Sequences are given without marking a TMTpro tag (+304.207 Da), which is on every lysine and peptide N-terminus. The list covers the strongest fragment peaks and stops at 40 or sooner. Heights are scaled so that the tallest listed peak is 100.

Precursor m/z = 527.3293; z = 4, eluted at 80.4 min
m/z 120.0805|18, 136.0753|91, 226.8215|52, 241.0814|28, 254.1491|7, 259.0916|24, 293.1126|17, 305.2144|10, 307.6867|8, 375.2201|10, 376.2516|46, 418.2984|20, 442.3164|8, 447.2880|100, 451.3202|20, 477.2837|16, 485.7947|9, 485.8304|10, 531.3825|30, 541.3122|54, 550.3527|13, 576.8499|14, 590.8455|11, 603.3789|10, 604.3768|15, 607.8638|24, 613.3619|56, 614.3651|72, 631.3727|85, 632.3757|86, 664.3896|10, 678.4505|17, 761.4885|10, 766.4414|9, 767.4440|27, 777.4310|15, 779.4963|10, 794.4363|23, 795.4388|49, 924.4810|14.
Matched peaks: 451.3202 -> y1 +K, 442.3164 -> y2^2+ +K, 485.8304 -> y3^2+ +S, 550.3527 -> y4^2+ +E, 607.8638 -> y5^2+ +D, 418.2984 -> b1 +L, 531.3825 -> b2 +I, 678.4505 -> b3 +F, 779.4963 -> b4 +T, 761.4885 -> b4-H2O, 120.0805 -> Imm-F, 305.2144 -> tag ion
Potential peptides:
#1 LIFTLDESKK 99%
Modified residues: only the fixed ones
Elemental formula: C79[13C]21H167N15[15N]6O26
Calculated mass: 2105.2918 Da
Error: -1.7 ppm
Explained intensity: 17%
Bond coverage: 9 of 9
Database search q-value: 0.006
Protein's organism: Bdellovibrio bacteriovorus
Precursor neutral mass: 2105.288 Da

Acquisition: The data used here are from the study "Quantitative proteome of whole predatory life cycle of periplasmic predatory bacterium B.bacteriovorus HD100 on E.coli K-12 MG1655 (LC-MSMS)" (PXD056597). Sample source (organism): Bdellovibrio bacteriovorus HD100. Cell pellets boiled in SDS/DTT, SP3 cleanup, trypsin digestion, TMTpro 18-plex labelling with pooled reference, high-pH reversed-phase prefractionation into 9 pools, nano-LC C18 DDA on Orbitrap with HCD. Conditions of this sample: strain: HD100 and K-12 MG1655; material: cell pellet; genotype: wild type; medium: Ca/HEPES buffer. The protease used was trypsin. What were the spectra measured on? Orbitrap Fusion Lumos.